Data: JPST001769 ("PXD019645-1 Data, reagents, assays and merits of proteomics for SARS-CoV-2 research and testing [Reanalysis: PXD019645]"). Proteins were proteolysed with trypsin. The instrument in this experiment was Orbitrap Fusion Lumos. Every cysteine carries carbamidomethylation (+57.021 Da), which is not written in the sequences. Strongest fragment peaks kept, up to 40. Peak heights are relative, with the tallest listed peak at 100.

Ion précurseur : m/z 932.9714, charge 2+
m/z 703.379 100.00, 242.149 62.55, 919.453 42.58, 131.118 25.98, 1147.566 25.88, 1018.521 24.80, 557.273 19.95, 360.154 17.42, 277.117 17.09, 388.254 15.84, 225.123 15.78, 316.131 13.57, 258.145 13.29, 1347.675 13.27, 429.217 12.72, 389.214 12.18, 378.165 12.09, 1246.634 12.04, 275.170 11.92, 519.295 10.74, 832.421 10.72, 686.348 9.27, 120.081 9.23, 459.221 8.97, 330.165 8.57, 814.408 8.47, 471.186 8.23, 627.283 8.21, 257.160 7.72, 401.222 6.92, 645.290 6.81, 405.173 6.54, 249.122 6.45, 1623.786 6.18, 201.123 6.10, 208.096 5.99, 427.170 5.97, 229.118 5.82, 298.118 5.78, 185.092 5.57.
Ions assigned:
275.170	y2 +QK
388.254	y3 +L
519.295	y4 +M
703.379	y6 +PS
832.421	y7 +E
919.453	y8 +S
1018.521	y9 +V
1147.566	y10 +E
1246.634	y11 +V
1347.675	y12 +T
1623.786	y14 +FE
242.149	b2 +LQ
389.214	b3 +F
257.160	y2-H2O
258.145	y2-NH3
686.348	y6-NH3
814.408	y7-H2O
225.123	b2-NH3
185.092	int. PS
201.123	int. TV
229.118	int. VE
249.122	int. FE-CO
277.117	int. FE
316.131	int. PSM
330.165	int. ETV
360.154	int. FET-H2O
378.165	int. FET
405.173	int. QFE
429.217	int. PSML
557.273	int. PSMLQ
120.081	imm. F
First choice: LQFETVEVSEPSMLQK (prob. 99%)
PTMs: none
Share of listed intensity explained: 87%
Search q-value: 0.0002
Residues whose order the peaks leave open: L1-Q2, P11-S12, Q15-K16